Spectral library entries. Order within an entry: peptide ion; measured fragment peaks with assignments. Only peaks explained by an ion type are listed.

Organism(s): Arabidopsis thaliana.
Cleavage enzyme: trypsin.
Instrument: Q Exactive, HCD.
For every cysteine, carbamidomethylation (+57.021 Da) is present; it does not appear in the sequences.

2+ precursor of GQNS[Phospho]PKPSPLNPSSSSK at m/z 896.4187
186.09 (5%) "b2"
226.16 (10%) "int(PK)"
234.14 (6%) "y2"
321.18 (5%) "y3"
369.15 (10%) "b4-H3PO4"
408.21 (3%) "y4"
574.28 (4%) "y6-H2O"
592.29 (28%) "y6"
594.30 (8%) "b6-H3PO4"
663.35 (3%) "y13 2+"
692.27 (10%) "b6"
697.87 (3%) "y14-H3PO4 2+"
706.34 (7%) "y7"
754.89 (7%) "y15-H3PO4 2+"
803.88 (5%) "y15 2+"
847.43 (100%) "precursor-H3PO4 2+"
876.36 (3%) "b8"
887.41 (18%) "precursor-H2O 2+"
916.48 (4%) "y9"
1086.51 (6%) "b10"
1100.56 (23%) "y11"
1200.54 (16%) "b11"
1325.71 (11%) "y13"
ID confidence: confident

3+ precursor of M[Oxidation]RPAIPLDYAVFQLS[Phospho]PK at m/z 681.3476
183.15 (11%) "int(IP-CO)"
211.14 (6%) "int(IP)"
235.11 (5%) "int(YA)"
244.17 (11%) "y2"
251.10 (3%) "int(DY-CO)"
276.13 (4%) "int(FQ)"
279.10 (3%) "int(DY)"
313.19 (9%) "y3-H3PO4"
326.17 (39%) "int(PLD)"
341.69 (23%) "b6 2+"
350.13 (4%) "int(DYA)"
398.23 (4%) "b7 2+"
400.19 (4%) "y6 2+"
411.16 (21%) "y3"
426.27 (15%) "y4-H3PO4"
449.73 (4%) "y7 2+"
455.74 (21%) "b8 2+"
472.24 (8%) "b4"
489.24 (4%) "int(PLDY)"
521.32 (6%) "b5-CH4SO"
524.25 (6%) "y4"
537.27 (28%) "b9 2+"
554.33 (4%) "y5-H3PO4"
557.32 (13%) "a5"
560.27 (5%) "int(PLDYA)"
566.78 (3%) "y9 2+"
572.79 (32%) "b10 2+"
585.32 (100%) "b5"
622.33 (10%) "b11 2+"
634.30 (6%) "y5-H2O"
635.28 (8%) "y5-NH3"
652.31 (4%) "y5"
695.86 (3%) "b12 2+"
701.40 (26%) "y6-H3PO4"
729.36 (8%) "y12 2+"
759.89 (3%) "b13 2+"
760.39 (3%) "b13 2+ isotope"
795.45 (11%) "b7"
799.37 (51%) "y6"
800.47 (18%) "y7-H3PO4"
846.48 (8%) "b8-CH4SO"
871.50 (11%) "y8-H3PO4"
898.44 (37%) "y7"
910.48 (58%) "b8"
969.48 (25%) "y8"
1034.57 (5%) "y9-H3PO4"
1073.55 (7%) "b9"
1132.54 (10%) "y9"
1144.58 (16%) "b10"
1149.60 (7%) "y10-H3PO4"
1243.65 (6%) "b11"
1247.57 (14%) "y10"
1360.65 (3%) "y11"
ID confidence: confident

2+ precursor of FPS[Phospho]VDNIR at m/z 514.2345
120.08 (27%) "imm(F)"
175.12 (8%) "y1"
217.13 (14%) "a2"
245.13 (17%) "b2"
265.06 (3%) "int(PS[Phospho])"
314.15 (3%) "b3-H3PO4"
343.18 (3%) "y6-H3PO4 2+"
391.71 (21%) "y7-H3PO4 2+"
402.25 (8%) "y3"
412.13 (3%) "b3"
440.70 (100%) "y7 2+"
465.25 (22%) "precursor-H3PO4 2+"
517.27 (17%) "y4"
616.34 (11%) "y5"
685.36 (58%) "y6-H3PO4"
782.42 (17%) "y7-H3PO4"
783.34 (15%) "y6"
880.40 (3%) "y7"
ID confidence: confident

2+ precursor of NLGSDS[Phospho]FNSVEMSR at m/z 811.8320
175.12 (13%) "y1"
200.14 (100%) "a2"
211.11 (7%) "b2-NH3"
228.13 (59%) "b2"
262.15 (20%) "y2"
268.13 (6%) "b3-NH3"
285.16 (11%) "b3"
372.19 (6%) "b4"
393.19 (27%) "y3"
522.23 (47%) "y4"
577.25 (6%) "y10-H3PO4 2+"
621.30 (16%) "y5"
649.28 (16%) "y12-H3PO4 2+"
689.26 (5%) "y12-H2O 2+"
698.27 (15%) "y12 2+"
705.82 (9%) "y13-H3PO4 2+"
708.33 (32%) "y6"
754.81 (15%) "y13 2+"
762.84 (27%) "precursor-H3PO4 2+"
802.82 (11%) "precursor-H2O 2+"
803.32 (15%) "precursor-NH3 2+"
822.38 (30%) "y7"
969.45 (12%) "y8"
1038.47 (11%) "y9-H3PO4"
1136.45 (12%) "y9"
1153.50 (19%) "y10-H3PO4"
1240.53 (16%) "y11-H3PO4"
1251.47 (9%) "y10"
1297.55 (47%) "y12-H3PO4"
1338.50 (12%) "y11"
1395.53 (46%) "y12"
ID confidence: confident